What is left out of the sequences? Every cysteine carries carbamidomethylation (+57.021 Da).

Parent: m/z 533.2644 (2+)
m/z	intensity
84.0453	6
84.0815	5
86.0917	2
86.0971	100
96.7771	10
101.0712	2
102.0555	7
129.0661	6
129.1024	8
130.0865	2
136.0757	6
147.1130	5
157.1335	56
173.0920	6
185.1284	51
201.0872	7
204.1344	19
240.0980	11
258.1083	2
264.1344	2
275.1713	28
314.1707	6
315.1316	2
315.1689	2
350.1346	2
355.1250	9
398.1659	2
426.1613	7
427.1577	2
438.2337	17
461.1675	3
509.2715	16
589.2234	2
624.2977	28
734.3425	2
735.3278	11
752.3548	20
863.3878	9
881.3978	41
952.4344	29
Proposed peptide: LAEQDAYAGK (0.99)
Calculated mass: 1064.5138 Da
Marked peaks: immonium E-H2O at 84.05, immonium K-NH3 at 84.08, immonium L/I at 86.10, immonium Q at 101.07, immonium E at 102.06, internal AG at 129.07, y1-H2O at 129.10, y1-NH3 at 130.09, immonium Y at 136.08, y1 at 147.11, a2 at 157.13, internal AE-CO at 173.09, b2 at 185.13, internal AE at 201.09, y2 at 204.13, internal EQ-H2O at 240.10, internal EQ at 258.11, y3 at 275.17, b3 at 314.17, internal QDA at 315.13, internal DAY at 350.13, y4 at 438.23, y5 at 509.27, y6 at 624.30, y7-H2O at 734.34, y7-NH3 at 735.33, y7 at 752.35, y8-H2O at 863.39, y8 at 881.40, y9 at 952.43

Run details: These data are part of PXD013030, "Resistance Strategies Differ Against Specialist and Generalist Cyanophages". enzyme=trypsin. MS/MS on Q Exactive, fragmentation by HCD.